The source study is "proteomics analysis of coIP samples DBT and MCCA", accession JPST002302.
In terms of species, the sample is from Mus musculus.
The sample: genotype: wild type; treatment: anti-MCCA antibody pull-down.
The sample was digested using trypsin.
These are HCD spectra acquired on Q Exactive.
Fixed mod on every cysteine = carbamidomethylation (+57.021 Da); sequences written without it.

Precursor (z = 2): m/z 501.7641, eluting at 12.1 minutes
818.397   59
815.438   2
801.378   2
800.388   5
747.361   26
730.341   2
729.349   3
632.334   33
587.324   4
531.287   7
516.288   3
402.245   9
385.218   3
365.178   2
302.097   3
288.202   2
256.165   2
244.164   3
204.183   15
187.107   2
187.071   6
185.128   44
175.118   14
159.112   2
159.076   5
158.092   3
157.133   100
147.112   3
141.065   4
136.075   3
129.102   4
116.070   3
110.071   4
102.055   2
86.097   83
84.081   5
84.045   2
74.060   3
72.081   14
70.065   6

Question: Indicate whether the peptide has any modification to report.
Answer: Negative.

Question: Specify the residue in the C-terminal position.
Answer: Arginine [R].

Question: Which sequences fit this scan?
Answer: ALADTENLR
Confidence: 0.99

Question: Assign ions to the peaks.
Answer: 74.06 (Imm-T), 84.05 (Imm-E-H2O), 86.10 (Imm-L/I), 102.06 (Imm-E), 157.13 (a2), 158.09 (y1-NH3), 159.08 (internal AD-CO), 175.12 (y1), 185.13 (b2), 187.07 (internal AD), 256.17 (b3), 288.20 (y2), 365.18 (y6-H2O(2+)), 385.22 (y3-NH3), 402.25 (y3), 531.29 (y4), 632.33 (y5), 729.35 (y6-H2O), 730.34 (y6-NH3), 747.36 (y6), 800.39 (y7-H2O), 801.38 (y7-NH3), 818.40 (y7)